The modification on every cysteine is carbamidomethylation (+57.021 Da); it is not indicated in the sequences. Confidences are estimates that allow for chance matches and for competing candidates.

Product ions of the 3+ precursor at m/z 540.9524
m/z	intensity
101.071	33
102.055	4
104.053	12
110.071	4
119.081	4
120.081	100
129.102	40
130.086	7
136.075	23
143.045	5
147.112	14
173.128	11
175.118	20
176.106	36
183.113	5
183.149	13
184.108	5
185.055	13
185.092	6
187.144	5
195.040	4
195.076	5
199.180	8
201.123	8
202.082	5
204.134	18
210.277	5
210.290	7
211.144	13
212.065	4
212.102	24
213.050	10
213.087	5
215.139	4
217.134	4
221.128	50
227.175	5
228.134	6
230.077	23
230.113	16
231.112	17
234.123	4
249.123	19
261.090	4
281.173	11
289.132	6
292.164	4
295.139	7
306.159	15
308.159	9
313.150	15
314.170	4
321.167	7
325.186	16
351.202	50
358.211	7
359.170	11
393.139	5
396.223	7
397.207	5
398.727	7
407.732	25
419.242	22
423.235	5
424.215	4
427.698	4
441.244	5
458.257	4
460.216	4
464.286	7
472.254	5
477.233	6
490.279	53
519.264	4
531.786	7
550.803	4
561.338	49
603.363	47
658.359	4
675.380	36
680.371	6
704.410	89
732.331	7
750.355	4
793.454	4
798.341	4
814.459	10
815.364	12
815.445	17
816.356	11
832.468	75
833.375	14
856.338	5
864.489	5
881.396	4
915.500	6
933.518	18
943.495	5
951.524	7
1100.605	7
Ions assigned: {"120.081": "immonium F", "129.102": "y1-H2O+", "130.086": "y1-NH3+", "136.075": "immonium Y", "147.112": "y1+", "176.106": "y3++", "202.082": "a2+", "204.134": "y2+", "212.065": "b2-H2O+", "213.050": "b2-NH3+", "230.077": "b2+", "281.173": "y5++", "295.139": "internal PNT-H2O", "313.150": "internal PNT", "325.186": "internal LNP", "351.202": "y3+", "358.211": "internal PIF", "393.139": "b3+", "441.244": "internal KPNT", "464.286": "y4+", "472.254": "internal NPIF", "550.803": "y10++", "561.338": "y5+", "658.359": "y6-NH3+", "675.380": "y6+", "732.331": "b6+", "815.364": "b7-H2O+", "816.356": "b7-NH3+", "833.375": "b7+", "1100.605": "y10+"}
Matches:
#1 DNYKPNTLNPIFGK	99%
PTMs: none | Chemical formula: C74H113N19O22 | Share of listed intensity explained: 39% | Measured neutral mass: 1619.835 Da | Order not fixed by the main ion series: D1-N2, P5-N6

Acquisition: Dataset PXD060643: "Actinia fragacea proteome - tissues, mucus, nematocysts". The biological source of the sample is Actinia fragacea. Experimental condition: material: nematocysts; extract: SDT buffer protein extract, trypsin digest. Peptides were generated by digestion with trypsin. Tandem mass spectra were obtained on Q Exactive HF.